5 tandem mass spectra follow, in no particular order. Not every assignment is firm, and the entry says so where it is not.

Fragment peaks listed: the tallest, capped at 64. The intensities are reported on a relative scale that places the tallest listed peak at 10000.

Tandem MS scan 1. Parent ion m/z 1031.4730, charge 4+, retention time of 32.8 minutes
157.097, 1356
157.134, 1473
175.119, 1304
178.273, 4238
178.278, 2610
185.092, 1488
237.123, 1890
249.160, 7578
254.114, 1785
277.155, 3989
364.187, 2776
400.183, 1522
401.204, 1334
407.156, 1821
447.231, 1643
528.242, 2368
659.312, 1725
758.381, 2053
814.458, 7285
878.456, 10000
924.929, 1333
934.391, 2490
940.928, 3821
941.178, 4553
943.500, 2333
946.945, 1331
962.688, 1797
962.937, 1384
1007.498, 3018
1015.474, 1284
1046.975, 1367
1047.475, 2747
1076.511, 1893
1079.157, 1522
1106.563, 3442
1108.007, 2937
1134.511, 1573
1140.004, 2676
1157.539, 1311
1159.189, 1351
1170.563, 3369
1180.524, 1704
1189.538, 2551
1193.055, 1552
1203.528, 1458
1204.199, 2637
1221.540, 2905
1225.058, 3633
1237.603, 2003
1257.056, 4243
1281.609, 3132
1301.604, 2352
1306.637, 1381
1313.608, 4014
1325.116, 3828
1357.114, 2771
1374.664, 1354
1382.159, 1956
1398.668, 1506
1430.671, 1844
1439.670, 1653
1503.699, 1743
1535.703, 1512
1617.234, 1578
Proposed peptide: LYSPSSQQYQDISIAYGEHLM[+15.9949]QEHMYEPAGLM[+15.9949]FAR [very likely, 85%]; alternatively LYSPSSQQYQDISIAYGEHLMQEHM[+15.9949]YEPAGLM[+15.9949]FAR [long shot, 5%]
Modifications: oxidation on M21 and oxidation on M32
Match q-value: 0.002
Peaks accounted for (best match): 175.119 is y1; 249.160 is a2; 277.155 is b2; 364.187 is b3; 400.183 is internal PSSQ; 407.156 is internal YQD; 528.242 is internal PSSQQ; 814.458 is y8-CH4SO; 878.456 is y8; 943.500 is y9-CH4SO; 1007.498 is y9; 1015.474 is prec-CH4SO++++; 1046.975 is y17++; 1047.475 is y17++ iso1; 1106.563 is y10-CH4SO; 1108.007 is y19-CH4SO++; 1140.004 is y19++; 1170.563 is y10; 1189.538 is y20-CH4SO++; 1221.540 is y20++; 1225.058 is y21-CH4SO++; 1237.603 is y11-CH4SO; 1257.056 is y21++; 1301.604 is y11; 1313.608 is y22++; 1325.116 is y23-CH4SO++; 1357.114 is y23++; 1374.664 is y12-CH4SO; 1503.699 is y13-CH4SO

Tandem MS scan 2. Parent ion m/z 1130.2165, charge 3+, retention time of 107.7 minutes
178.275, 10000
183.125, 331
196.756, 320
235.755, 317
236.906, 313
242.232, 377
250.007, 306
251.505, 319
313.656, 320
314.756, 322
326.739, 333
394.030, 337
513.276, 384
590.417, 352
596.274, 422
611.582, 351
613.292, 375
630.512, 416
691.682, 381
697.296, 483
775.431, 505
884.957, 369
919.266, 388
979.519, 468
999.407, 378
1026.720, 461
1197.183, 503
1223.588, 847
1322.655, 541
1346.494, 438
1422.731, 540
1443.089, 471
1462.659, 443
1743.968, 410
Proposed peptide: NAQGEIEIQVGDEVDVALDAVEDGFGETLLSR [toss-up, 60%]
Peaks accounted for: 613.292 is b6; 775.431 is y7; 979.519 is y9; 1223.588 is y11; 1322.655 is y12

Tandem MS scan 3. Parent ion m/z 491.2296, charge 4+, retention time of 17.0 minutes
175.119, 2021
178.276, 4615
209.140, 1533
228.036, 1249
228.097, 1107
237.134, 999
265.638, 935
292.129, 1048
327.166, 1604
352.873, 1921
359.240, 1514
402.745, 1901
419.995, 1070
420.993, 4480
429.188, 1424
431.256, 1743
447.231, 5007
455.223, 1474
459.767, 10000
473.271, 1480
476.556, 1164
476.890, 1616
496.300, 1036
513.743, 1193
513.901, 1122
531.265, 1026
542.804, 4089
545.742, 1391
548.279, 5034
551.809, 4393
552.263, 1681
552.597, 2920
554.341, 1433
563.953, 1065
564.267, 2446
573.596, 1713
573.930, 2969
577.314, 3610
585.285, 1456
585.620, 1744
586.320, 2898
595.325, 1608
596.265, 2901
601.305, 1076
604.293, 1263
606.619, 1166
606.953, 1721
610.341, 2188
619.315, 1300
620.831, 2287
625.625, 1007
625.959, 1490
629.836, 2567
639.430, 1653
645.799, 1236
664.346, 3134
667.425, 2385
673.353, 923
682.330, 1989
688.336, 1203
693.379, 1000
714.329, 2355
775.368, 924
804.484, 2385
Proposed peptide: SGVYQHVTGEM[+15.9949]M[+15.9949]GGHAIR [very likely, 90%]
Modifications: oxidation on M11 and oxidation on M12
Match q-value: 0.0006
Peaks accounted for: 175.119 is y1; 359.240 is y3; 476.556 is y13+++; 476.890 is y13+++ iso1; 496.300 is y4; 513.743 is y10-CH4SO++; 545.742 is y10++; 564.267 is y11-CH4SO++; 573.596 is y15+++; 573.930 is y15+++ iso1; 596.265 is y11++; 606.619 is y16+++; 606.953 is y16+++ iso1; 610.341 is y6; 625.625 is y17+++; 625.959 is y17+++ iso1; 645.799 is y12++; 682.330 is y13-CH4SO++; 693.379 is y7-CH4SO; 714.329 is y13++

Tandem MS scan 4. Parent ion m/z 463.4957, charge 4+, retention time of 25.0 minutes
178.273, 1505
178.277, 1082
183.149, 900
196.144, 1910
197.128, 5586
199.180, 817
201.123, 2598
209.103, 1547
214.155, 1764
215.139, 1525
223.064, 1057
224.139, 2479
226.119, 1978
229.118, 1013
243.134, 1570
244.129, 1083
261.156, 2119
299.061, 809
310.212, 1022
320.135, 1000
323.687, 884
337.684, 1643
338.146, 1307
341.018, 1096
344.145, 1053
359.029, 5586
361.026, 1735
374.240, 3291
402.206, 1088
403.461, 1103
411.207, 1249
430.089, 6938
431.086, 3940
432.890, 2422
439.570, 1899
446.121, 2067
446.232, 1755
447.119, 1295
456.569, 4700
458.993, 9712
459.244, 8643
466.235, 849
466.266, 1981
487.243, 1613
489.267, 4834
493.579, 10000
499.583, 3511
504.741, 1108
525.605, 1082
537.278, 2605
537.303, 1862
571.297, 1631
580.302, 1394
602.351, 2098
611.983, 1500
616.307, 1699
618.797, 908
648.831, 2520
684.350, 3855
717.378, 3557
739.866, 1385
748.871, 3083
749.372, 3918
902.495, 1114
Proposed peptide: QLIEAHEQGKDIDLNK [near certain, 99%]
Modifications: none
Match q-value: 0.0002
Peaks accounted for: 201.123 is internal DI-CO; 209.103 is internal AH; 214.155 is a2; 215.139 is internal IE-CO; 224.139 is b2-H2O; 229.118 is internal DI; 243.134 is internal IE; 244.129 is y2-NH3; 261.156 is y2; 320.135 is internal EAH-H2O; 337.684 is b6-H2O++; 338.146 is internal EAH; 344.145 is internal DID; 374.240 is y3; 402.206 is b7-H2O++; 411.207 is b7++; 432.890 is y11+++; 456.569 is y12+++; 458.993 is prec-H2O++++; 459.244 is prec-NH3++++; 466.235 is b8-H2O++; 466.266 is b4-H2O; 489.267 is y4; 499.583 is y13+++; 537.278 is y14+++; 537.303 is b5-H2O; 571.297 is y10-H2O++; 580.302 is y10++; 602.351 is y5; 616.307 is b11-H2O++; 648.831 is y11++; 684.350 is y12++; 717.378 is y6; 739.866 is y13-H2O++; 748.871 is y13++; 749.372 is y13++ iso1; 902.495 is y8

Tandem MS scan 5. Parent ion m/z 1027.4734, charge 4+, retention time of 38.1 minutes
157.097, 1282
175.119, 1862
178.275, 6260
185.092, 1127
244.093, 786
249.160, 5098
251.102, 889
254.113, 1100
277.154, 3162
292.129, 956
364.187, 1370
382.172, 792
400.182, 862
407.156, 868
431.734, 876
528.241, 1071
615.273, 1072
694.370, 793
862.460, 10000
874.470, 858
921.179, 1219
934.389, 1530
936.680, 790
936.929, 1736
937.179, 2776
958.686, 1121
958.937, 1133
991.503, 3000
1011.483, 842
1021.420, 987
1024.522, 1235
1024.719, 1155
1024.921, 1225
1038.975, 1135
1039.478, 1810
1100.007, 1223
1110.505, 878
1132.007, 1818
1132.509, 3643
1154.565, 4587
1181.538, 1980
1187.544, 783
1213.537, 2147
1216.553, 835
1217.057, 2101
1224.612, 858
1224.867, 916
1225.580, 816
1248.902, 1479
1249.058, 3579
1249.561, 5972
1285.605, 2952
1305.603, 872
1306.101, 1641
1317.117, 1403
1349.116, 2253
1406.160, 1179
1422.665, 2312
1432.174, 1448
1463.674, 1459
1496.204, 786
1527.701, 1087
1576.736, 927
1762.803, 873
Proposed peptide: LYSPSSQQYQDISIAYGEHLM[+15.9949]QEHMYEPAGLMFAR [very likely, 90%]
Modifications: oxidation on M21
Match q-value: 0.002
Peaks accounted for: 157.097 is internal SP-CO; 175.119 is y1; 185.092 is internal SP; 244.093 is internal QD; 249.160 is a2; 251.102 is internal YS; 277.154 is b2; 292.129 is internal QY; 364.187 is b3; 400.182 is internal PSSQ; 407.156 is internal YQD; 431.734 is y8++; 528.241 is internal PSSQQ; 694.370 is y6; 862.460 is y8; 936.680 is y32++++; 936.929 is y32++++ iso1; 937.179 is y32++++ iso2; 991.503 is y9; 1038.975 is y17++; 1039.478 is y17++ iso1; 1100.007 is y19-CH4SO++; 1132.007 is y19++; 1132.509 is y19++ iso1; 1154.565 is y10; 1181.538 is y20-CH4SO++; 1213.537 is y20++; 1217.057 is y21-CH4SO++; 1249.058 is y21++; 1249.561 is y21++ iso1; 1285.605 is y11; 1305.603 is y22++; 1306.101 is y22++ iso1; 1317.117 is y23-CH4SO++; 1349.116 is y23++; 1422.665 is y12; 1762.803 is y15-CH4SO

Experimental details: Protein digestion was performed with trypsin. Acquisition instrument: Orbitrap Fusion Lumos.